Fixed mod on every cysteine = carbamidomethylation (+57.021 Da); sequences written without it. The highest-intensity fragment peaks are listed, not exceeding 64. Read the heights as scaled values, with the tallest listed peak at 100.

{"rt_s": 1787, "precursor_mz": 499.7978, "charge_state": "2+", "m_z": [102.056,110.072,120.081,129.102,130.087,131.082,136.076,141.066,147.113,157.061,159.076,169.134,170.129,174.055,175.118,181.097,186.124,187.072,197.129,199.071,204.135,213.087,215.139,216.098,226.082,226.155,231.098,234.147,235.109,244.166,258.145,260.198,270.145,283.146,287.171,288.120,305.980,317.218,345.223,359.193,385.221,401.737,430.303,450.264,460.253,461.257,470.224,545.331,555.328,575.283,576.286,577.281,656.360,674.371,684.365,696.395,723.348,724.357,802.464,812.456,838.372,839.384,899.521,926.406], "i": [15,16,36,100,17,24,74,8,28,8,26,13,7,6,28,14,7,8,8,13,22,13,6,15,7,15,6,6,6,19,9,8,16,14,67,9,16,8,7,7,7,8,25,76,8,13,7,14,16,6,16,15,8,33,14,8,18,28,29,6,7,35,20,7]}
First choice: VPKEN[+0.9840]LLGK
Reliability: high
Other contenders: none
Modified residues: deamidation on N5 | Calculated mass: 997.5808 Da | Precursor error: +0.3 ppm | Share of listed intensity explained: 39% | Cleavages seen: 8 of 8 | Source protein: Acyl-CoA dehydrogenase, short-chain specific (acdB, Q188I5) | Measured neutral mass: 997.581 Da | Residues whose order the peaks leave open: none
Fragment annotation:
ion	m/z
imm. E	102.056
y1-H2O	129.102
y1-NH3	130.087
y1	147.113
a2	169.134
y2-H2O	186.124
b2	197.129
y2	204.135
y3	317.218
y7 2+	401.737
y4	430.303
y8 2+	450.264
int PKEN[+0.9840]	470.224
y5	545.331
y6-H2O	656.360
y6	674.371
int PKEN[+0.9840]LL	696.395
y7	802.464
y8	899.521

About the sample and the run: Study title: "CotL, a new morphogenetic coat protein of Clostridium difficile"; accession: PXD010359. Origin (species): Clostridioides difficile 630. The sample: strain: 630; material: spores; extract: total spore proteins, urea 8 M. Cleavage enzyme: trypsin. Spectra from Q Exactive HF, fragmentation method HCD.